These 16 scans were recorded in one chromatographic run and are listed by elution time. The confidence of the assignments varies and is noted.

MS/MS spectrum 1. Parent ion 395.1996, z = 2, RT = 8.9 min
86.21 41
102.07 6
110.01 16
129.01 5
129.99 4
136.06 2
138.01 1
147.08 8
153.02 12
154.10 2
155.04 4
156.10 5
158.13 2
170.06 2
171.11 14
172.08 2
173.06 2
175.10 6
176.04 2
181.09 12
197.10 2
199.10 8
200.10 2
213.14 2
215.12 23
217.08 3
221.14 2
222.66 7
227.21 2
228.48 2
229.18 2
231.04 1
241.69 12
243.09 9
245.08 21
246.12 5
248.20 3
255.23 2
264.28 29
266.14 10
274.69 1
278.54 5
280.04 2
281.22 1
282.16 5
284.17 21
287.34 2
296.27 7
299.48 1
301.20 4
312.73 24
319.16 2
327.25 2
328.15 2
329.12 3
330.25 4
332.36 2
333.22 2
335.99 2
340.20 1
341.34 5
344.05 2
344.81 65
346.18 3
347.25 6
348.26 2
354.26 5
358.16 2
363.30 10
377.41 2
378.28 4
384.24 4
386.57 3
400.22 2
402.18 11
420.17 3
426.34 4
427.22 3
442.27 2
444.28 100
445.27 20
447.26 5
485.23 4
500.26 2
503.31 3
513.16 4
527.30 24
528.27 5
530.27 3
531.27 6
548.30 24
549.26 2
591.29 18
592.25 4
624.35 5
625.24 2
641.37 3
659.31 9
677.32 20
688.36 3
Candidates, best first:
* TPM(ox)PTAR [0.98]
Theoretical neutral mass: 788.3851 Da; Backbone bonds with an ion: 5 of 6
Explained peaks: y4 444.28; y6^2 344.81; y4 13C 445.27; y5 591.29; a2 171.11; b2-H2O 181.09; b2 199.10; y1 175.10; y3 347.25; y5 13C 592.25; y6 688.36; b3 346.18; y1-NH3 158.13

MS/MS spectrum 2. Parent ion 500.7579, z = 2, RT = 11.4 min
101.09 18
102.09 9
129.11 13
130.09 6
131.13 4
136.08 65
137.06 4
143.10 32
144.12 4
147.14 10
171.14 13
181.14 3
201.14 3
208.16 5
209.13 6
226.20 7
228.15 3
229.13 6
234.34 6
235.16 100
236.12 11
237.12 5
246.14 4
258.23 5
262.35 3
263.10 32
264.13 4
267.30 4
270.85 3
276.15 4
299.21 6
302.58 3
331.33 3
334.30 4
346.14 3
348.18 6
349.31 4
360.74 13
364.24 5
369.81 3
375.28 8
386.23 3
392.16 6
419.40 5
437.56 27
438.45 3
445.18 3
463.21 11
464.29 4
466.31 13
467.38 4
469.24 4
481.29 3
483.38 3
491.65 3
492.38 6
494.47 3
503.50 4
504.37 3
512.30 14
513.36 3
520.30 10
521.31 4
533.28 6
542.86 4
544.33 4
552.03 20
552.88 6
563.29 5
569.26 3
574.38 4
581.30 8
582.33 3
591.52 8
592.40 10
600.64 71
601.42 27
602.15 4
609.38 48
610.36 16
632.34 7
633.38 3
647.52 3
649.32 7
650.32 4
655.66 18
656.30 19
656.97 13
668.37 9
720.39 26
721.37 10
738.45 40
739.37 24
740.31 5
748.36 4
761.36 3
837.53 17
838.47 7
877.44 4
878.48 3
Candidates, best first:
* YVEPHVEK [0.99]
Theoretical neutral mass: 999.5025 Da; Backbone bonds with an ion: 7 of 7
Explained peaks: a2 235.16; y5 609.38; y6 738.45; b2 263.10; y6-H2O 720.39; y6 13C 739.37; y7 837.53; y5 13C 610.36; y4 512.30; y1-H2O 129.11; y6-H2O^2 360.74; y5-NH3 592.40; y1 147.14; y3 375.28; y7 13C 838.47; b3 392.16; a3 364.24; y2-H2O 258.23; y2 276.15; y4 13C 513.36

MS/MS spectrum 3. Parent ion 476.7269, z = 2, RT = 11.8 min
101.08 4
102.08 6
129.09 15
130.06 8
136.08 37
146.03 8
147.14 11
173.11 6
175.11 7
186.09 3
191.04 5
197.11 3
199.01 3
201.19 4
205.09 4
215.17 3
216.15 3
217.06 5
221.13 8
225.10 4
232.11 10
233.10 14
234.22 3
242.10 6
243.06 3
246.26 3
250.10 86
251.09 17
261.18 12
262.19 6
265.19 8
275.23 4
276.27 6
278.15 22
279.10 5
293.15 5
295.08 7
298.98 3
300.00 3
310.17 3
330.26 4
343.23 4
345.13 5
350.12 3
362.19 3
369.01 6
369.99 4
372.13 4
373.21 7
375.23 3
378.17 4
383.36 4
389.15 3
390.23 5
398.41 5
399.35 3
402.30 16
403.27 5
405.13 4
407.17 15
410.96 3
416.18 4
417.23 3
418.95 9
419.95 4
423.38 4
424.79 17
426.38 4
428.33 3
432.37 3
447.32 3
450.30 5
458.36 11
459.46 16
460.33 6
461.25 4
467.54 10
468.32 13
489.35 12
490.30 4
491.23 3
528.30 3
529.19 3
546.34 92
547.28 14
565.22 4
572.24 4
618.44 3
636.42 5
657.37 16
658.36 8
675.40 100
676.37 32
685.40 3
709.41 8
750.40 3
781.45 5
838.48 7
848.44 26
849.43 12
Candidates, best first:
* NYEGSGIGR [0.99]
Theoretical neutral mass: 951.4410 Da; Backbone bonds with an ion: 7 of 8
Explained peaks: y7 675.40; y6 546.34; a2 250.10; imm(Y) 136.08; y7 13C 676.37; b2 278.15; y4 402.30; y7-H2O 657.37; b3 407.17; y6 13C 547.28; y5 489.35; b2-NH3 261.18; y2 232.11; y1 175.11; y8 838.48; y4 13C 403.27; b3-NH3 390.23; y5 13C 490.30; y2-NH3 215.17; y6-H2O 528.30; b3-H2O 389.15

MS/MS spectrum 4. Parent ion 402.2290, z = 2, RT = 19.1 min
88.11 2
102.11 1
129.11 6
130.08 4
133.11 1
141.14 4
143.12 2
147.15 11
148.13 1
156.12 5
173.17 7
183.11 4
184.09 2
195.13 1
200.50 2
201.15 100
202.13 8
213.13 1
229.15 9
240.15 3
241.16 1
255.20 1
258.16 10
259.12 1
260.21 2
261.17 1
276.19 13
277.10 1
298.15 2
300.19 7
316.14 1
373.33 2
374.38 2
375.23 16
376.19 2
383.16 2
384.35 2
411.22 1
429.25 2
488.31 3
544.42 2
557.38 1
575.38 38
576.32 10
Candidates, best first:
* DISIVEK [0.80]
Explained peaks: a2 201.15; y5 575.38; y3 375.23; y2 276.19; y1 147.15; y2-H2O 258.16; y5 13C 576.32; b2 229.15; y1-H2O 129.11; y4 488.31; a1 88.11; y3 13C 376.19; b4 429.25

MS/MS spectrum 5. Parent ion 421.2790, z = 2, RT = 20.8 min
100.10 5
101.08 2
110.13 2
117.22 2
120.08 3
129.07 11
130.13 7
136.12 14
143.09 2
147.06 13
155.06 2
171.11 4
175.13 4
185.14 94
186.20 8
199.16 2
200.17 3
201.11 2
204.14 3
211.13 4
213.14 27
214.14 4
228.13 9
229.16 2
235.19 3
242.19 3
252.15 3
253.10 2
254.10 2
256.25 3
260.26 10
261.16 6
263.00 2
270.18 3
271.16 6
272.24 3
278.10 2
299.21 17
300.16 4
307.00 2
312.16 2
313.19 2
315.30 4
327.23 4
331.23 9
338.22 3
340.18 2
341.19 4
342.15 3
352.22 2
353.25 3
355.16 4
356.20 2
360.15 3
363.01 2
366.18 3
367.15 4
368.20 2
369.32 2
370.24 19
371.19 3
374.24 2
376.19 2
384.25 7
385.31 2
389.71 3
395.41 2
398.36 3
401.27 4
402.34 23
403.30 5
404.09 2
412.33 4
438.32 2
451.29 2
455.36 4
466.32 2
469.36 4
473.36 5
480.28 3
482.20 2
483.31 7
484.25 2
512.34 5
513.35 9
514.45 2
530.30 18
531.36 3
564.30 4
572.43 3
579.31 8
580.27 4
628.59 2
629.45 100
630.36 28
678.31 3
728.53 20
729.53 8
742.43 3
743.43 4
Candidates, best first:
* LVVQAALK [0.98]
Theoretical neutral mass: 840.5433 Da; Backbone bonds with an ion: 7 of 7
Explained peaks: y6 629.45; a2 185.14; y6 13C 630.36; b2 213.14; y4 402.34; y7 728.53; y5 530.30; y1 147.06; y1-H2O 129.07; y2 260.26; y5-NH3 513.35; y3 331.23; y7 13C 729.53; y4 13C 403.30; y5 13C 531.36; y2-H2O 242.19; b3 312.16; y5-NH3 13C 514.45

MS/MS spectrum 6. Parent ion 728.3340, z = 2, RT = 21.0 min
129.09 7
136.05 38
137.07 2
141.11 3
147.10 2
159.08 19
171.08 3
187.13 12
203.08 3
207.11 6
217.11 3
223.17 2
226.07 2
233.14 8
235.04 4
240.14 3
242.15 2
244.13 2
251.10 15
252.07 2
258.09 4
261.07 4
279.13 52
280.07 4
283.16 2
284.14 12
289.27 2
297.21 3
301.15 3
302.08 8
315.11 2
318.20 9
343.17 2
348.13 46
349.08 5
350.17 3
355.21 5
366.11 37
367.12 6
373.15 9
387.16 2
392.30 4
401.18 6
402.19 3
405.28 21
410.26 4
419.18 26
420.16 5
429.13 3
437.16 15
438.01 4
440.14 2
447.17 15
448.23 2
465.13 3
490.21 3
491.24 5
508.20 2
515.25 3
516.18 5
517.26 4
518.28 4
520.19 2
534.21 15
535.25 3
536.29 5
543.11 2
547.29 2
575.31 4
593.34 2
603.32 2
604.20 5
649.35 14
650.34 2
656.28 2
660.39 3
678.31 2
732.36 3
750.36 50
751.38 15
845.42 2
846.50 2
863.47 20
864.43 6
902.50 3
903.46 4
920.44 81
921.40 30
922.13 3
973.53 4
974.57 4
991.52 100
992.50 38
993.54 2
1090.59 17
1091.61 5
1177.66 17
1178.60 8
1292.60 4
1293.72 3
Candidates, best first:
* (ac)-SGMM(ox)DTLKNSWK [0.55]
Explained peaks: y8 991.52; y8 13C 992.50; y4 534.21; a4 437.16; b4-H2O 447.17; b2 187.13; b3 318.20; y1-H2O 129.09; y4-H2O 516.18; b11-NH3 1292.60; y8-H2O 973.53; b4 465.13; b11-NH3 13C 1293.72; y4 13C 535.25; b4-H2O 13C 448.23; y1 147.10; y2-H2O 315.11

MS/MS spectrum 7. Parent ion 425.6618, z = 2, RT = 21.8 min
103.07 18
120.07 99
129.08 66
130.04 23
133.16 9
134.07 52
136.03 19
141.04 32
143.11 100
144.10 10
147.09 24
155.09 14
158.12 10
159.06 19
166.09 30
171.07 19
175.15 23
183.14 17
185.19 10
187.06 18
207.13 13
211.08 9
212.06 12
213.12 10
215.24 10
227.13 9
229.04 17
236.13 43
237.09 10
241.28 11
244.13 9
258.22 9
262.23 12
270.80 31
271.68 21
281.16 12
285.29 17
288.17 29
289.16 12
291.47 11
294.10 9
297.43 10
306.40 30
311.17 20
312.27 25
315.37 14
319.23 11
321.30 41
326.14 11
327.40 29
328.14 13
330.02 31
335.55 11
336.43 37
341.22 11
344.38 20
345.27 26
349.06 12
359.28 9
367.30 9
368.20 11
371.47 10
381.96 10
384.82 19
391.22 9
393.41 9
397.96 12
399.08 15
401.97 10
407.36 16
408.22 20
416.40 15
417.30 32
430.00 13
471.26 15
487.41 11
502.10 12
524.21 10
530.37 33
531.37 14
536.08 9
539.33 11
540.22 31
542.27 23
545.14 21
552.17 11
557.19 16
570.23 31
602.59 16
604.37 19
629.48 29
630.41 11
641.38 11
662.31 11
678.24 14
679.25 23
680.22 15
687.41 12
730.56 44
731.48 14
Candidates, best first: no reliable match

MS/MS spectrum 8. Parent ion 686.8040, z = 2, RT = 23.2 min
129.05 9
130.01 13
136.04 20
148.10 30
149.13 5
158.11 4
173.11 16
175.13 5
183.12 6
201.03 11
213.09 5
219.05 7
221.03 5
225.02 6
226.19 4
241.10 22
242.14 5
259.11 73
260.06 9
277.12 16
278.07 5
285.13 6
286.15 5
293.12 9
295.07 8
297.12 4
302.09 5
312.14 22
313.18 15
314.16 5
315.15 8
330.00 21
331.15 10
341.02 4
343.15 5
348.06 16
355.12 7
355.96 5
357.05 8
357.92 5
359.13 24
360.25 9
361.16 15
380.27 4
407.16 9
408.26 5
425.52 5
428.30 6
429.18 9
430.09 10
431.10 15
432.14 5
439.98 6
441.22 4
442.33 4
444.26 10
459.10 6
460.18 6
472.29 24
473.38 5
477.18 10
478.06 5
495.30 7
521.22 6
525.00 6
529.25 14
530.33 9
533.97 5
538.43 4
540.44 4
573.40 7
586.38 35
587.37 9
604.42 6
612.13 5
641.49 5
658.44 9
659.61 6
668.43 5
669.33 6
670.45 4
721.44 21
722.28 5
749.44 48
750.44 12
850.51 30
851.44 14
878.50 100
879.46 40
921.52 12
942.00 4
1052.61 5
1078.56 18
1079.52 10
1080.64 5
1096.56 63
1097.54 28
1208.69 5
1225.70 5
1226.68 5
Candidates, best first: not identified

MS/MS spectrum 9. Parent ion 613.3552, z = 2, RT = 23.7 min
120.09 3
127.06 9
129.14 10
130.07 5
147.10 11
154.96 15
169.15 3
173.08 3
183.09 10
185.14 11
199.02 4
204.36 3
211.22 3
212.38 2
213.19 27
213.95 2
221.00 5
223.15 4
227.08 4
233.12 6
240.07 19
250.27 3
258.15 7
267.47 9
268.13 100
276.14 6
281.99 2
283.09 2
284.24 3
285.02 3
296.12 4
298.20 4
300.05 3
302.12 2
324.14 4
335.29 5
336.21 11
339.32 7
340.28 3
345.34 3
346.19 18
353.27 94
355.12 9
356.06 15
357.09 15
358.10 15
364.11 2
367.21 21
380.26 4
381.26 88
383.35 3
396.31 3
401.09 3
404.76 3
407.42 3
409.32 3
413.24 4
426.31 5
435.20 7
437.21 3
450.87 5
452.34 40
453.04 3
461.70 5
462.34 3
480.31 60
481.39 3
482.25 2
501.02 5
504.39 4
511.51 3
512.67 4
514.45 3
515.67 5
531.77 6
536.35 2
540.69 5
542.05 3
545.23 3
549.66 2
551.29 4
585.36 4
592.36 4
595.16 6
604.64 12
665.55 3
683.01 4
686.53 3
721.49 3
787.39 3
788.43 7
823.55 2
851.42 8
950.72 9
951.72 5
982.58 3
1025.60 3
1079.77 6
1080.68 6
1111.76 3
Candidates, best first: no peptide assigned

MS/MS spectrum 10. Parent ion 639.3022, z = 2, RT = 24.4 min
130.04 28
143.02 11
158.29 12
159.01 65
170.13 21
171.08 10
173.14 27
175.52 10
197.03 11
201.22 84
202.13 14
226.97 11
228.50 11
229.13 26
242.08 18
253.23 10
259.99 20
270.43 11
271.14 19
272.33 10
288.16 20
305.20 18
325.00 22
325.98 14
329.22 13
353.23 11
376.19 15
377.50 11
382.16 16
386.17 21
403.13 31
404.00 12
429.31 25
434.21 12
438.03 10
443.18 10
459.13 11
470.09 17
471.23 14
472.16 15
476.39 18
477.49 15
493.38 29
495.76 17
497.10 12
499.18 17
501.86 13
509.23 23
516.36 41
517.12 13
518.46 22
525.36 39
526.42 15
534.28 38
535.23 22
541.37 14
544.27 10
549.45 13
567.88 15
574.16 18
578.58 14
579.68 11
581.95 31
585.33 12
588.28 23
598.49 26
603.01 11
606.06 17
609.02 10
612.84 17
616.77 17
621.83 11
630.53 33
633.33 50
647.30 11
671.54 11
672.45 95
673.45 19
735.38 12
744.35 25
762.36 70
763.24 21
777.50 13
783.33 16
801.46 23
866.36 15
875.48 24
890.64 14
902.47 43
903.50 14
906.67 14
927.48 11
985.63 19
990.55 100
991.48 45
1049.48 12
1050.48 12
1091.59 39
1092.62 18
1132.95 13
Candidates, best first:
* WTDIEVNDGTK [0.85]
Theoretical neutral mass: 1276.5935 Da; Backbone bonds with an ion: 7 of 10
Explained peaks: y9 990.55; y7 762.36; y6 633.33; y9 13C 991.48; b4 516.36; y10 1091.59; y5 534.28; precursor-H2O^2 630.53; b3 403.13; b6 744.35; y8 875.48; y7 13C 763.24; b2 288.16; y10 13C 1092.62; y3 305.20; y9^2 495.76; b3 13C 404.00

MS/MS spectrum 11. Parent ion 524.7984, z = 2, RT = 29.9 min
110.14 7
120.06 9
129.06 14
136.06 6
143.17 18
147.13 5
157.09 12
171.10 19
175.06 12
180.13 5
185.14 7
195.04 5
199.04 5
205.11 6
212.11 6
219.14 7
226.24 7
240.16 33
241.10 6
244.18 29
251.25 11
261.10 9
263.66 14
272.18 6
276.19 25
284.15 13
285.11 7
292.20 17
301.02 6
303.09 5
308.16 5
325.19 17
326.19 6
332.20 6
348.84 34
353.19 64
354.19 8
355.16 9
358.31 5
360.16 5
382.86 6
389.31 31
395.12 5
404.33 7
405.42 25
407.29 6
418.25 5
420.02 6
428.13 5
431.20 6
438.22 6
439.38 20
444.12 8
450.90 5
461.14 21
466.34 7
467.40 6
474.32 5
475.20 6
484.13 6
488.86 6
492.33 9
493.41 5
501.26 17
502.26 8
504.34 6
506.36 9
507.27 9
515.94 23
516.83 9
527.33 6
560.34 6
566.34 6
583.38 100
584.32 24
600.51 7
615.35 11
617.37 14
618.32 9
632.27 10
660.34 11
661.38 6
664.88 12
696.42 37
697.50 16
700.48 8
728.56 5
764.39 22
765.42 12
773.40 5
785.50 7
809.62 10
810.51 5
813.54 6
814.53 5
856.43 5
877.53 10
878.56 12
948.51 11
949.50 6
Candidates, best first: not identified

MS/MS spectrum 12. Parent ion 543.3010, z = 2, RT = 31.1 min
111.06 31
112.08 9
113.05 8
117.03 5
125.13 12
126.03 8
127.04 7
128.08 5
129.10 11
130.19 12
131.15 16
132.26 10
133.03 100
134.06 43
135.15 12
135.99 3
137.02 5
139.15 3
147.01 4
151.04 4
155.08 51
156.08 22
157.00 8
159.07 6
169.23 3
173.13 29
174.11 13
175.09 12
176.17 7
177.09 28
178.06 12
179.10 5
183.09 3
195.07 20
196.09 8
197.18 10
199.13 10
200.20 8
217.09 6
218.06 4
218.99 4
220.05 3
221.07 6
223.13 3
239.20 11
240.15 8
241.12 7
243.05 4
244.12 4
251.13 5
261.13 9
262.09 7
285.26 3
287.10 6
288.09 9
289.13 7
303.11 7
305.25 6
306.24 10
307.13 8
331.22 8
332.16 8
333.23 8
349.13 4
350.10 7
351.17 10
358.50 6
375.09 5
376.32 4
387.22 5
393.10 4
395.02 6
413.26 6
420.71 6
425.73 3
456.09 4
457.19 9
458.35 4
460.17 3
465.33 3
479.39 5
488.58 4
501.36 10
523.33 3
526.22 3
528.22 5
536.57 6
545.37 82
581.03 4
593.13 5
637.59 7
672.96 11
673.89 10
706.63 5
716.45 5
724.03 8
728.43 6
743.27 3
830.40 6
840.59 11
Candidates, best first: unknown

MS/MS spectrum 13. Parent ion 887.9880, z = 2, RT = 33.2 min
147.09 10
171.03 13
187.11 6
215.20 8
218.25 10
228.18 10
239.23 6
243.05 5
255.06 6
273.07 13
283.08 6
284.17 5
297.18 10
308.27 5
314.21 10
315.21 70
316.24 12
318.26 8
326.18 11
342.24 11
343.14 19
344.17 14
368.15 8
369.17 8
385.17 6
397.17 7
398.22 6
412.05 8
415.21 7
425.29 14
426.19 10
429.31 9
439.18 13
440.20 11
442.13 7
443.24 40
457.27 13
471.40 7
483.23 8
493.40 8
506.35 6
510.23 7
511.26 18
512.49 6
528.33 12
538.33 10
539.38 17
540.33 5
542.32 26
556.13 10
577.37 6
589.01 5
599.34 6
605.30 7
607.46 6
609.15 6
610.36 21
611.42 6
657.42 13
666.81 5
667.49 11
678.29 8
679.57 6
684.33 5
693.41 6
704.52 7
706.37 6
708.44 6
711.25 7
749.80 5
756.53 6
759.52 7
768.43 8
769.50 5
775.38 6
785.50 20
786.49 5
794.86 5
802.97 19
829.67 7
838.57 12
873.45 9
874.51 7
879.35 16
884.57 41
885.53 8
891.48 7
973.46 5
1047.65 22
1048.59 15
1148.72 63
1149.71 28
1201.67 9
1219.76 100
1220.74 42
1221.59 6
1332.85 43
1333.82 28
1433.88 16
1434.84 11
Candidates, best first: not identified

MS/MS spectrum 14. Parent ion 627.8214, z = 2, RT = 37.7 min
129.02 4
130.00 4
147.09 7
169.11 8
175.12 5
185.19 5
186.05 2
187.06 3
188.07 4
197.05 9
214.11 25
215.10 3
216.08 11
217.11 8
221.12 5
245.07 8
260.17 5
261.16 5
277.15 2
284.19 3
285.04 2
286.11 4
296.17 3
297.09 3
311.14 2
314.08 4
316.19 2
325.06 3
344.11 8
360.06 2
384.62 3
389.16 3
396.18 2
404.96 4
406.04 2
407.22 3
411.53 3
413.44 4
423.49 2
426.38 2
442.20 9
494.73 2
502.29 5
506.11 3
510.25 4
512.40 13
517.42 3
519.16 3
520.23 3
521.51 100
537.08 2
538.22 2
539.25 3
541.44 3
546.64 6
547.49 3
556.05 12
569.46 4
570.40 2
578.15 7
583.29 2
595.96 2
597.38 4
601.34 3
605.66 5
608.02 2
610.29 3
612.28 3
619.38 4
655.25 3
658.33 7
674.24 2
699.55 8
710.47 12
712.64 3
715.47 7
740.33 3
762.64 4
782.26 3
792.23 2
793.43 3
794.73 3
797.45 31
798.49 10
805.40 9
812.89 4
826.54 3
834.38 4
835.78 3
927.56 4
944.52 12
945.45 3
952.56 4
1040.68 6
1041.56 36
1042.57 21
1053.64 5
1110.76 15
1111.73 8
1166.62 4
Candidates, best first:
* VNPFSSSEFIK [0.99]
Theoretical neutral mass: 1253.6292 Da; Backbone bonds with an ion: 7 of 10
Explained peaks: y9^2 521.51; y9 1041.56; y7 797.45; b2 214.11; y9 13C 1042.57; y9-H2O^2 512.40; y8 944.52; y6 710.47; y7 13C 798.49; b2-NH3 197.05; y1 147.09; y2 260.17; y3 407.22; y8 13C 945.45; b3 311.14

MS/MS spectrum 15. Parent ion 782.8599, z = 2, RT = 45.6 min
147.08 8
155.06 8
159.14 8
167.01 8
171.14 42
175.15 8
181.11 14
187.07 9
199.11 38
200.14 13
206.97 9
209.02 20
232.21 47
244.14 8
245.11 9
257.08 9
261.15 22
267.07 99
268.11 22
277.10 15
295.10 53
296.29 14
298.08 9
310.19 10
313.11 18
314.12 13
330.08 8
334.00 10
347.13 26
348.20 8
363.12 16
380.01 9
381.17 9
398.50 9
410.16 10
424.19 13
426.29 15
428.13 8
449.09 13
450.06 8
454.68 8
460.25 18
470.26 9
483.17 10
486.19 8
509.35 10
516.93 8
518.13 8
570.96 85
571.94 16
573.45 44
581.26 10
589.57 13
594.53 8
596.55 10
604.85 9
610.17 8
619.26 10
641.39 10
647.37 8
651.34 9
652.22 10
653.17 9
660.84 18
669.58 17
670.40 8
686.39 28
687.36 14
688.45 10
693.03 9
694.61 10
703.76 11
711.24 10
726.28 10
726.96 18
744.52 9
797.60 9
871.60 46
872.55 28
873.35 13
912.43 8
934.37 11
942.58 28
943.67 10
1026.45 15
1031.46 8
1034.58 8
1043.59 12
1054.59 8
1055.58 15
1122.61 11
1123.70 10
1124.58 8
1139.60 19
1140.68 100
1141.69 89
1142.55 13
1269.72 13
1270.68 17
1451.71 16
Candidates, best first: no peptide assigned

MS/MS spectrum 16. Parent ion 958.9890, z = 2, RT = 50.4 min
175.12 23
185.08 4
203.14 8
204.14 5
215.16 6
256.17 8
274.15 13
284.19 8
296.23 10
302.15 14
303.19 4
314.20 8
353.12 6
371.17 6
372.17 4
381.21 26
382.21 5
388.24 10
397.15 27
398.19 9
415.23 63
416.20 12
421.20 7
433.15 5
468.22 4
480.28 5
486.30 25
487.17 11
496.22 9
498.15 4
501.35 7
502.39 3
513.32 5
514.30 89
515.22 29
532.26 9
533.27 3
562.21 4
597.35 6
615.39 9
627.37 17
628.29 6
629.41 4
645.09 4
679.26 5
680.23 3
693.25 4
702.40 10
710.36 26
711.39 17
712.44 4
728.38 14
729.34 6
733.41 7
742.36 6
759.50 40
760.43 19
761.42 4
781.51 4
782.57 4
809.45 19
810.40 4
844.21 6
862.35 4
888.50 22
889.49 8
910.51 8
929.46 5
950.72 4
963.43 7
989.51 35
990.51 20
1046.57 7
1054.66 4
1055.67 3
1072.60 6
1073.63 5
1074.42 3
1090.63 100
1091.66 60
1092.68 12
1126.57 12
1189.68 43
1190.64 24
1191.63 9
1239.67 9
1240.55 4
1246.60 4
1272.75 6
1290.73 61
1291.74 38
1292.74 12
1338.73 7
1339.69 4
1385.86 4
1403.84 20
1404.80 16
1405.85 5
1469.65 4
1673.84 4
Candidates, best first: no confident match

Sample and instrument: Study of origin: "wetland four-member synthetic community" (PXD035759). The sample: organism: Ruminiclostridium cellulolyticum + Desulfovibrio vulgaris + Methanospirillum hungatei + Methanosaeta concilii; strain: H10 + Hildenborough + JF-1 + GP6; material: cells (quad-culture cell pellet); medium: modified VM medium with 10 g/L cellulose. Protease: trypsin. Spectra were acquired by HCD fragmentation; the instrument was LTQ Orbitrap Elite. Expect fragment mass errors of up to 0.5 m/z.